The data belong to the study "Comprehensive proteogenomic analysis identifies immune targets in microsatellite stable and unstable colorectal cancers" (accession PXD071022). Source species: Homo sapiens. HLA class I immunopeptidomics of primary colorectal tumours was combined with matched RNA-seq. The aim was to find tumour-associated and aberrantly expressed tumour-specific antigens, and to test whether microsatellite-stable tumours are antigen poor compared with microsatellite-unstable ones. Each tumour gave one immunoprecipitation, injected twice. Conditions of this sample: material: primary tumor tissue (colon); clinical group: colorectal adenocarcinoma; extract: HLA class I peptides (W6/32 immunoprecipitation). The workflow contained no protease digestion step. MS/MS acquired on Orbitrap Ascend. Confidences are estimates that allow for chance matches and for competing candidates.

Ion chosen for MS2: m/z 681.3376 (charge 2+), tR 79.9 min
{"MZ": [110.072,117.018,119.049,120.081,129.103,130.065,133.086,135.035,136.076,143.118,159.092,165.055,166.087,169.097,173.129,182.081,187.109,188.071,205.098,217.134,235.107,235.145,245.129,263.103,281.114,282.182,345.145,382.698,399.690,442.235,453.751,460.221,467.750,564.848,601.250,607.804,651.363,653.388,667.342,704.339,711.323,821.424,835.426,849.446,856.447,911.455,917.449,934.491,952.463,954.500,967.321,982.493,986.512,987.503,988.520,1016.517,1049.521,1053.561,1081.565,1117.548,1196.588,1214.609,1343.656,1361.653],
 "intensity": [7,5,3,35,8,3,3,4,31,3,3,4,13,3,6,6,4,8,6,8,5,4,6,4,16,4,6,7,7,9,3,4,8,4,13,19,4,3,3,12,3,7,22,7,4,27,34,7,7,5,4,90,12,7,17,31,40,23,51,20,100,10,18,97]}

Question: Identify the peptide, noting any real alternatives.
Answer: FPMHREIAVDF
How sure: 99%

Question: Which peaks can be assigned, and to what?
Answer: 166.09 [y(1)+]; 281.11 [y(2)+]; 849.45 [y(7)+]; 986.51 [y(8)+]; 1117.55 [y(9)+]; 1214.61 [y(10)+]; 607.80 [y(10)++]; 245.13 [b(2)+]; 399.69 [b(6)++]; 911.46 [b(7)+]; 982.49 [b(8)+]; 1081.57 [b(9)+]; 1196.59 [b(10)+]; 263.10 [y(2)-H2O+]; 217.13 [a(2)+]; 954.50 [a(8)+]; 1053.56 [a(9)+]; 110.07 [H immonium]; 120.08 [F immonium]